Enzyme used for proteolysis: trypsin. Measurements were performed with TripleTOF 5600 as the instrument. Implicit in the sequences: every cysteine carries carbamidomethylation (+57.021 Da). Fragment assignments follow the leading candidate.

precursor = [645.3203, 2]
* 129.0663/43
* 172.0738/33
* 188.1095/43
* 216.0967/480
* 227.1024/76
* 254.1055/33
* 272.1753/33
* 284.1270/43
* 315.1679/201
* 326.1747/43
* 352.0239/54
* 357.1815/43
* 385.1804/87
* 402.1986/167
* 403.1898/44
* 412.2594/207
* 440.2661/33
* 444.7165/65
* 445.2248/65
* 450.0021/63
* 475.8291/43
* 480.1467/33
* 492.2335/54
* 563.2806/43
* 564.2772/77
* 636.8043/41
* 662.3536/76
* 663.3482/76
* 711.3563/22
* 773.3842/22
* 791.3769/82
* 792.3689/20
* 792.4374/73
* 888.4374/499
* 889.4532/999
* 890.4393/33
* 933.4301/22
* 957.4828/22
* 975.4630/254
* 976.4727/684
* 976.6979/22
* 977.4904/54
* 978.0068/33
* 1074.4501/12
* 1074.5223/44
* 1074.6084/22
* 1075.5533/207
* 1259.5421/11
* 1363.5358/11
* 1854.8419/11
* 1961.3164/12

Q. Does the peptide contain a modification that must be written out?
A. No, none.

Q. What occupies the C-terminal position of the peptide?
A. The residue is arginine (R).

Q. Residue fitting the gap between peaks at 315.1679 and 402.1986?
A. The step is 87.0307; serine (S) has residue mass 87.0320 and matches it.

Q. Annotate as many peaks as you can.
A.
  888.44 y8
  216.10 b2
  975.46 y9
  315.17 b3
  402.20 b4
  791.38 y7
  662.35 y6
  444.72 y8(2+)
  492.23 y4
  1074.52 y10
  563.28 y5
  636.80 parent-NH3(2+)
  773.38 y7-H2O

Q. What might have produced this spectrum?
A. TNVSPEVAESTR (confidence 0.99)

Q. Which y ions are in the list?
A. y4, y5, y6, y7, y8, y9 and y10.